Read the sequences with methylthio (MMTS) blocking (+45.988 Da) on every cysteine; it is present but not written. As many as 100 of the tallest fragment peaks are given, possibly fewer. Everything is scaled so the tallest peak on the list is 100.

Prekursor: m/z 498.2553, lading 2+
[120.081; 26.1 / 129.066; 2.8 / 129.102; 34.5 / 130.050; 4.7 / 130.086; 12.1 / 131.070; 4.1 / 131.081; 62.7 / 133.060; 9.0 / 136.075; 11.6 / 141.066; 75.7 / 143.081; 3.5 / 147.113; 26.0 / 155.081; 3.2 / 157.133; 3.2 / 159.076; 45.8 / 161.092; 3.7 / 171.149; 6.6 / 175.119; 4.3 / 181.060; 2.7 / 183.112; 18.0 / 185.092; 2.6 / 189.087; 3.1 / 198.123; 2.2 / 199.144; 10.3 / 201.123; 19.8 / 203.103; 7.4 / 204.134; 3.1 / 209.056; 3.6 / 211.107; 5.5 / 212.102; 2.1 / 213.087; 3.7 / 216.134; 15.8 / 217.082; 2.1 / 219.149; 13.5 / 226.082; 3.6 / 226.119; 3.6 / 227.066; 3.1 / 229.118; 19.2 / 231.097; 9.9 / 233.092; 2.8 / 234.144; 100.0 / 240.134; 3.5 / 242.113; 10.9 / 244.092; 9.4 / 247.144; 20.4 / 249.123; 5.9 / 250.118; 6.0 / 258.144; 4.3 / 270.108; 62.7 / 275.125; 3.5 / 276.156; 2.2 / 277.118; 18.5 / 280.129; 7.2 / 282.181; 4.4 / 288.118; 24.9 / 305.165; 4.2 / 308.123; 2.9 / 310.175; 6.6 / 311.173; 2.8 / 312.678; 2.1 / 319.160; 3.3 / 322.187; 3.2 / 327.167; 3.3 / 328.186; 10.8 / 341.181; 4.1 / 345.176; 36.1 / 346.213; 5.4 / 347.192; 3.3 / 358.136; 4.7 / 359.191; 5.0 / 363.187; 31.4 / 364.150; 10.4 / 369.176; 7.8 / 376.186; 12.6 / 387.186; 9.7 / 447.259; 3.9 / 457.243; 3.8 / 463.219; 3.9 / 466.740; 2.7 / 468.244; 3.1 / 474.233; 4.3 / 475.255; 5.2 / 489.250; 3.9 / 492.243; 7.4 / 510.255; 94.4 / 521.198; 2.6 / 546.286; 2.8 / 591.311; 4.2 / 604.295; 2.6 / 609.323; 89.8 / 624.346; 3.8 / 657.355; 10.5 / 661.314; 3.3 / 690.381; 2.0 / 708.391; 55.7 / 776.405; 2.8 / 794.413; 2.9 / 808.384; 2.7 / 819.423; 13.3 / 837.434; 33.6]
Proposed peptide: GTEVVFESK
Certainty: firm, 99%
Calculated mass: 994.4971 Da | Mass error: -1.1 ppm | Share of listed intensity explained: 83% | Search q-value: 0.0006 | Protein: Ketol-acid reductoisomerase, chloroplastic (Mp_1g12950, A0AAF6APK1) | Location: 84-92 | Protein's organism: Marchantia polymorpha | Precursor neutral mass: 994.496 Da
Explained peaks: imm(F) at 120.081, y1-H2O+ at 129.102, y1-NH3+ at 130.086, a2+ at 131.081, b2-H2O+ at 141.066, y1+ at 147.113, b2+ at 159.076, internal-VV-CO at 171.149, internal-ES-CO at 189.087, internal-VV at 199.144, internal-EV-CO at 201.123, internal-TE-CO at 203.103, internal-EV-H2O at 211.107, internal-TE-H2O at 213.087, y2-H2O+ at 216.134, internal-ES at 217.082, internal-VF-CO at 219.149, internal-EV at 229.118, internal-TE at 231.097, y2+ at 234.144, internal-VF at 247.144, internal-FE-CO at 249.123, b3-H2O+ at 270.108, internal-FE at 277.118, b3+ at 288.118, y5++ at 305.165, internal-EVV-H2O at 310.175, internal-EVV at 328.186, y3-H2O+ at 345.176, internal-VVF at 346.213, a4+ at 359.191, y3+ at 363.187, internal-FES at 364.150, b4-H2O+ at 369.176, internal-VFE at 376.186, b4+ at 387.186, internal-VFES at 463.219, b5-H2O+ at 468.244, internal-EVVF at 475.255, parent-H2O++ at 489.250, y4-H2O+ at 492.243, y4+ at 510.255, y5-H2O+ at 591.311, y5+ at 609.323, y6-H2O+ at 690.381, y6+ at 708.391, y7-H2O+ at 819.423, y7+ at 837.434

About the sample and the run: Sample source (organism): Marchantia polymorpha. Digested with trypsin. Acquired on Orbitrap Exploris 480 with HCD.